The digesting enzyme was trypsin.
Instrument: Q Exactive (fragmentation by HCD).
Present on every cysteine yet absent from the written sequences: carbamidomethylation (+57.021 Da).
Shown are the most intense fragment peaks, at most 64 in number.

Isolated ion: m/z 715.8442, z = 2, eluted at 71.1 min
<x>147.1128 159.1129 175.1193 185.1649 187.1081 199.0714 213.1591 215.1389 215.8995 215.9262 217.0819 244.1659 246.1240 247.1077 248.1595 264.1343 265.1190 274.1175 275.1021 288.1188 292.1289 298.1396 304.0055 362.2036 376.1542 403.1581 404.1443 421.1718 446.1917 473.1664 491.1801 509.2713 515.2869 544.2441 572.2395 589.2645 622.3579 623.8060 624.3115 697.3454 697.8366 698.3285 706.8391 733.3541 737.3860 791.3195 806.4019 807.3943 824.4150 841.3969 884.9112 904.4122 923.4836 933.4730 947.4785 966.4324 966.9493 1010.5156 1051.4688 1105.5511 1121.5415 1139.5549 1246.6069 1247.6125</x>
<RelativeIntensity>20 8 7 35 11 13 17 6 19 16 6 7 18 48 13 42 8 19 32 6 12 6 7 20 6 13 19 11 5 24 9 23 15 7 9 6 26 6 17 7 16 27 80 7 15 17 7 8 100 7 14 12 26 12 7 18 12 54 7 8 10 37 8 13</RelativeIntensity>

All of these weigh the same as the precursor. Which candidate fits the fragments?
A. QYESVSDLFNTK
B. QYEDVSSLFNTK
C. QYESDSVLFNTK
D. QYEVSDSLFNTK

QYESVSDLFNTK, listed as A. b and y ion matches: 12 for A, 9 for B, 10 for C and 10 for D.

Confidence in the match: confident, 99%
Peak identities:
y7 824.4150
precursor-H2O(2+) 706.8391
y9 1010.5156
a2 264.1343
y10 1139.5549
b2-NH3 275.1021
y5 622.3579
y8 923.4836
y4 509.2713
y3 362.2036
y1 147.1128
b2-H2O 274.1175
b3-NH3 404.1443
b7-H2O 791.3195
y6 737.3860
b3-H2O 403.1581
y2 248.1595
internal-ES-H2O 199.0714
b2 292.1289
b8-H2O 904.4122
internal-SV 187.1081
b3 421.1718
y10-H2O 1121.5415
b4-NH3 491.1801
internal-SV-CO 159.1129
y7-NH3 807.3943
b9-H2O 1051.4688
y7-H2O 806.4019
internal-ES 217.0819
b5-H2O 589.2645